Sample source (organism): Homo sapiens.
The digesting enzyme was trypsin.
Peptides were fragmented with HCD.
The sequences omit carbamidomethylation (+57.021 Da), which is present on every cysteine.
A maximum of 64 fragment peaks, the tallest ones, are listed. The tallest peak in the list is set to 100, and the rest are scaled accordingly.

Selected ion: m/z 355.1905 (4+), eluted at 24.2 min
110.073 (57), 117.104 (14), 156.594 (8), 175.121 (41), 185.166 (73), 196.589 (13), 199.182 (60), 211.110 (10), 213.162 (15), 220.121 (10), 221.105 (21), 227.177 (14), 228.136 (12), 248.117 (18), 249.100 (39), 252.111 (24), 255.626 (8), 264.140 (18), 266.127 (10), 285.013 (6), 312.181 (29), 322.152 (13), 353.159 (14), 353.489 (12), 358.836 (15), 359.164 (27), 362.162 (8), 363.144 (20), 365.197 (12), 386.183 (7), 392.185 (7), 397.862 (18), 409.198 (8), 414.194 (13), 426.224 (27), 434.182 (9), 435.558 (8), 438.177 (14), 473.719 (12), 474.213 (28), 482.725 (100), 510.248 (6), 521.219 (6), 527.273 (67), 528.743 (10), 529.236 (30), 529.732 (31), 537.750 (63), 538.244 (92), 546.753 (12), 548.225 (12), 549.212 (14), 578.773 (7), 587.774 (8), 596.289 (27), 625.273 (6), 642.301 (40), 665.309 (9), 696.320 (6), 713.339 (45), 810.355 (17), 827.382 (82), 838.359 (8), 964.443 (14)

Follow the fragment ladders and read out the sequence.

Precursor (4+) at m/z 355.1905: neutral mass 1416.733 Da.

Here is the y series, read from the C-terminus and starting from water plus a proton (19.018):
y1 175.121: +156.103 = R
y2 312.181: +137.060 = H
y3 426.224: +114.043 = N
y4 527.273: +101.049 = T
y5 642.301: +115.028 = D
y6 713.339: +71.038 = A
y7 827.382: +114.043 = N
y8 964.443: +137.061 = H
Beyond the last y ion, up to the whole peptide (MH+): 453.30 = residues left unassigned

The steps fix <453.30>HNADTNHR, where a mass stands for residues that they leave open.

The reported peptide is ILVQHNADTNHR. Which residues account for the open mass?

ILVQ accounts for the 453.30 gap (calc. 453.295).
The peptide's calculated mass is 1416.722 Da.

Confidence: confident, 99%
Annotated peaks: y8(2+) (482.725) | y9-NH3(2+) (538.244) | y7 (827.382) | internal LV-CO (185.166) | y4 (527.273) | y9-H2O(2+) (537.750) | a2 (199.182) | imm. H (110.073) | y6 (713.339) | y1 (175.121) | y5 (642.301) | y2 (312.181) | y8-NH3(2+) (474.213) | y3 (426.224) | y10(2+) (596.289) | internal HN (252.111) | y4(2+) (264.140) | y10(3+) (397.862) | y7-NH3 (810.355) | internal LV (213.162) | internal HNAD (438.177) | b2 (227.177) | y8 (964.443) | internal TNH (353.159) | y8(3+) (322.152) | y7(2+) (414.194) | internal VQ (228.136) | internal VQH (365.197) | y8-H2O(2+) (473.719) | y9(2+) (546.753) | internal QH (266.127) | y4-NH3(2+) (255.626) | y2(2+) (156.594) | y3-NH3 (409.198) | y11(3+) (435.558) | y10-NH3(2+) (587.774) | y5-NH3 (625.273) | y4-NH3 (510.248)